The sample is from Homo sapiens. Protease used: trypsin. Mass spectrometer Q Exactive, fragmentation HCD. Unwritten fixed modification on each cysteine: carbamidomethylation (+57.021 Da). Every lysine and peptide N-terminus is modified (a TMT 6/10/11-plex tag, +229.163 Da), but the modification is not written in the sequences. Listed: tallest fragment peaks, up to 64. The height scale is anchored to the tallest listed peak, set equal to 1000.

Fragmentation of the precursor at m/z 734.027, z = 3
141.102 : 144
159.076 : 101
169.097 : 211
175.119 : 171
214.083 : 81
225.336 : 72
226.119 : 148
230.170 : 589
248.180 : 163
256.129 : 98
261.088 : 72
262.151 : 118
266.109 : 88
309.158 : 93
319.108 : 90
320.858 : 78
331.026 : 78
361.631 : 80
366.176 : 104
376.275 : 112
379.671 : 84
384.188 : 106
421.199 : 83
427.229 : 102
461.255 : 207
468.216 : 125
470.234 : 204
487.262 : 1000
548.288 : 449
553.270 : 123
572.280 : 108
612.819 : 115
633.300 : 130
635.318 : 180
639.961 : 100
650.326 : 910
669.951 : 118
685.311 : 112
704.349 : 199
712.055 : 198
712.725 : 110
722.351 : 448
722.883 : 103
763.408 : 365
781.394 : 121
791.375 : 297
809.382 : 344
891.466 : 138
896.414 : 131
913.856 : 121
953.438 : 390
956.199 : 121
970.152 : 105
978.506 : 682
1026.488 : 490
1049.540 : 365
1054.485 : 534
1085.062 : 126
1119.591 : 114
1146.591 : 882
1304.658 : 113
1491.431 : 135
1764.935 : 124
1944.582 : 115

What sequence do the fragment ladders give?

Precursor record: m/z 734.027 | charge 3+ | neutral mass 2199.059 Da.

y series, read from the C-terminus, beginning at water plus a proton (19.018):
y1 175.119: +156.101 = R
y2 262.151: +87.032 = S
y4 487.262: +225.111 = a mass that would fit P + Q
y5 650.326: +163.064 = Y
y6 763.408: +113.082 = L/I
y7 891.466: +128.058 = Q
y8 978.506: +87.040 = S
y9 1049.540: +71.034 = A
y10 1146.591: +97.051 = P
y12 1304.658: +158.067 = a mass that would fit A + S, or G + T
Step from the last y ion to MH+: 895.41 = residues left unassigned

b ladder, starting at 1.007 for a proton, read from the N-terminus:
b 461.255: +460.248 = a mass that would fit A + C(+57.02), after taking off the terminal +229.16
b 548.288: +87.033 = S
b 635.318: +87.030 = S
b 722.351: +87.033 = S
b 809.382: +87.031 = S
b 896.414: +87.032 = S
b 953.438: +57.024 = G
b 1054.485: +101.047 = T

What the steps support is [460.248 Da]SSSSSGTPASQLY[225.111 Da]SR; they leave the rest open. Each L may be isoleucine.

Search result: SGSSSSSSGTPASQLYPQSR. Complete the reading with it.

The gap of 460.248 is (+229.16)-SGS, calculated 460.248.
The gap of 225.111 is PQ, calculated 225.111.
The whole peptide comes to 2199.061 Da, against 2199.059 measured.

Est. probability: 0.99
Annotation:
175.12	y1
262.15	y2
487.26	y4
650.33	y5
763.41	y6
891.47	y7
978.51	y8
1049.54	y9
1146.59	y10
1304.66	y12
461.26	b3
548.29	b4
635.32	b5
722.35	b6
809.38	b7
896.41	b8
953.44	b9
1054.49	b10
470.23	y4-NH3
633.30	y5-NH3
791.38	b7-H2O
781.39	a7
1026.49	a10
141.10	internal PA-CO
159.08	internal GT
169.10	internal PA
226.12	internal PQ
256.13	internal GTP
384.19	internal PASQ
230.17	whole tag